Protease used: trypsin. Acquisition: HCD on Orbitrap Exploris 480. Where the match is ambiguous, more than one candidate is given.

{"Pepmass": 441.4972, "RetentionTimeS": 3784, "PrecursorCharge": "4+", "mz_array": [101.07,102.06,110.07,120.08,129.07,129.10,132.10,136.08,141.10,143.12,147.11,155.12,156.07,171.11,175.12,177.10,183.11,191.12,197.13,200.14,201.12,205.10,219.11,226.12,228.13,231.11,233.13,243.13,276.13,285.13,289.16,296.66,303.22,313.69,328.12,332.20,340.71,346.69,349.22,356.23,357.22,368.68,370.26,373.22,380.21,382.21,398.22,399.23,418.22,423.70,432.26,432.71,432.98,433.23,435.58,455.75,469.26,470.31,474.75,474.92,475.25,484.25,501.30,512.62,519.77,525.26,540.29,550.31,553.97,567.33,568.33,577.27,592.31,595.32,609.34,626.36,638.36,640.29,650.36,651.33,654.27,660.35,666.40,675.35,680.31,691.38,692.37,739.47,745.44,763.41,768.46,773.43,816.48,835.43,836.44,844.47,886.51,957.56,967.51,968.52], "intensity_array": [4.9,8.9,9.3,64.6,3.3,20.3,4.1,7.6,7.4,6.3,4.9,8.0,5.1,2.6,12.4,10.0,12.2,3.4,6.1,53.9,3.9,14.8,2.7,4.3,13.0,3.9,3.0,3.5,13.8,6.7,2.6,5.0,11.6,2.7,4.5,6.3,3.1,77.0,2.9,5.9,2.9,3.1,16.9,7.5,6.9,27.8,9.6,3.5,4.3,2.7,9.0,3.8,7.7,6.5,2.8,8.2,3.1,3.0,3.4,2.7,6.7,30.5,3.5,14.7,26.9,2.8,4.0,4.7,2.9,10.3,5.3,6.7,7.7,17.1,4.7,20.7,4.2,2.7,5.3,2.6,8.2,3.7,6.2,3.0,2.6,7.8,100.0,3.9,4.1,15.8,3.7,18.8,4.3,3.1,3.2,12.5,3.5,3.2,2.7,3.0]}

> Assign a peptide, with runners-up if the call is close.
NLIREVAGFAPYEKR [0.99]

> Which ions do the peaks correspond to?
175.12 y1 | 303.22 y2 | 595.32 y4 | 692.37 y5 | 346.69 y5++ | 763.41 y6 | 382.21 y6++ | 455.75 y7++ | 484.25 y8++ | 519.77 y9++ | 474.92 y12+++ | 512.62 y13+++ | 550.31 y14+++ | 228.13 b2 | 626.36 b5 | 313.69 b5++ | 675.35 y5-NH3 | 475.25 y8-H2O++ | 609.34 b5-NH3 | 200.14 a2 | 101.07 internal AG-CO | 129.07 internal AG | 143.12 internal VA-CO | 171.11 internal VA | 177.10 internal GF-CO | 191.12 internal FA-CO | 205.10 internal GF | 219.11 internal FA | 276.13 internal AGF | 102.06 immonium E | 120.08 immonium F | 136.08 immonium Y

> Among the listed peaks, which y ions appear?
y1, y2, y4, y5, y6, y7, y8, y9, y12, y13 and y14.